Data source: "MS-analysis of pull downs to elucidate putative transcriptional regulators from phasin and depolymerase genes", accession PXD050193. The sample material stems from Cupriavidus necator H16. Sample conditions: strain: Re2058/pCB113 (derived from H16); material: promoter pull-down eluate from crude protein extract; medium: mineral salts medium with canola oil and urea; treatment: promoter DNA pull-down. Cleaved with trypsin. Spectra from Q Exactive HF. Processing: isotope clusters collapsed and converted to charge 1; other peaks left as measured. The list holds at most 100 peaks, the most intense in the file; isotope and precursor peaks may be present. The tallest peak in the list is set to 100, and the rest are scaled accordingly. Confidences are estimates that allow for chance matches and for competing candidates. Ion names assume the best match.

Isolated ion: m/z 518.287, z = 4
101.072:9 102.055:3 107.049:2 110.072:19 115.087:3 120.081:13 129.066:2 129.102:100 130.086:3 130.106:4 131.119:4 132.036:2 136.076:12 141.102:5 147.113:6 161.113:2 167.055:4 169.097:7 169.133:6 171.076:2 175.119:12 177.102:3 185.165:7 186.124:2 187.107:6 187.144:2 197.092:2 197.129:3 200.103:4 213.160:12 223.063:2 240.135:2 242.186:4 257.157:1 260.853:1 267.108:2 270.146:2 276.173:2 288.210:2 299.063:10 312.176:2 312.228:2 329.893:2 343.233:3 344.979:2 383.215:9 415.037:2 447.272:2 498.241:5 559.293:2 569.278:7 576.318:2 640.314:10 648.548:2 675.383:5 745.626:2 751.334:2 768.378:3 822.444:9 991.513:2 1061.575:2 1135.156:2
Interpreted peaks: 175.119: y1+ +R, 312.176: y2+ +H, 383.215: y3+ +A, 498.241: y4+ +D, 569.278: y5+ +A, 640.314: y6+ +A, 768.378: y7+ +Q, 242.186: b2+ +IK, 240.135: int PAA, 447.272: int PVIH, 675.383: int PVIHEV, 101.072: Imm-Q, 102.055: Imm-E, 110.072: Imm-H, 120.081: Imm-F
Rank 1: IKPVIHEVFPAAQAADAHR
Confidence in the match: good
Theoretical neutral mass: 2069.1170 Da
Cleavages seen: 8 of 18
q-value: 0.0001
Organism: Cupriavidus necator
Precursor neutral mass: 2069.119 Da